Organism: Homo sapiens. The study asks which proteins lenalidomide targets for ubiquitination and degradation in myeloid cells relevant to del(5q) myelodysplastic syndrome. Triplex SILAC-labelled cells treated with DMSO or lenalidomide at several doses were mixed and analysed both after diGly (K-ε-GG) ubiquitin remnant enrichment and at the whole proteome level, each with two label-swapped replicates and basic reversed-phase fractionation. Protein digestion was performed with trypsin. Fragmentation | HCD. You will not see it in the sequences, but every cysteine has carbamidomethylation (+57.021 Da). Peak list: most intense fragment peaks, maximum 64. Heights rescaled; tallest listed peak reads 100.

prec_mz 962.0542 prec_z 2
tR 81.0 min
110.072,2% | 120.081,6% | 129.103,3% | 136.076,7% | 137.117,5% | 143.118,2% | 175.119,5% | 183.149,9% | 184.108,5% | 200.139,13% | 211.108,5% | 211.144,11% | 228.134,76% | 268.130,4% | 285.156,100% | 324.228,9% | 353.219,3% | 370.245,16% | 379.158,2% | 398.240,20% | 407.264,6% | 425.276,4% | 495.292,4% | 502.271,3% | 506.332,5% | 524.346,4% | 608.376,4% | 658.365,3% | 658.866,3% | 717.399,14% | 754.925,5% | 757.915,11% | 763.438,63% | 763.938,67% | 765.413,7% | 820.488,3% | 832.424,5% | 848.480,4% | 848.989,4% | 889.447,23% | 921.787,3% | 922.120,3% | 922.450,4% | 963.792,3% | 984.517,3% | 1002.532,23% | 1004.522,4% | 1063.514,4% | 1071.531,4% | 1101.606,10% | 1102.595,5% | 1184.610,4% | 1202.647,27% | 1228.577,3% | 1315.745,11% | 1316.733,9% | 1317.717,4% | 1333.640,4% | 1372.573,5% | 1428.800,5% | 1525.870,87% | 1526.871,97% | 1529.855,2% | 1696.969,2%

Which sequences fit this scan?
NLGIPIITVLGDSKNNVR [99%]

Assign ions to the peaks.
175.119 y1 | 183.149 int(IP-CO) | 200.139 a2 | 211.108 b2-NH3 | 211.144 int(IP) | 228.134 b2 | 268.130 b3-NH3 | 285.156 b3 | 324.228 int(IPI) | 370.245 a4 | 398.240 b4 | 425.276 int(PIIT) | 495.292 b5 | 502.271 y4 | 524.346 int(PIITV) | 608.376 b6 | 658.365 y12++ | 658.866 y12++ 13C | 717.399 y6 | 754.925 y14-NH3++ | 763.438 y14++ | 763.938 y14++ 13C | 832.424 y7 | 889.447 y8 | 984.517 y9-H2O | 1002.532 y9 | 1101.606 y10 | 1202.647 y11 | 1525.870 y14 | 1526.871 y14 13C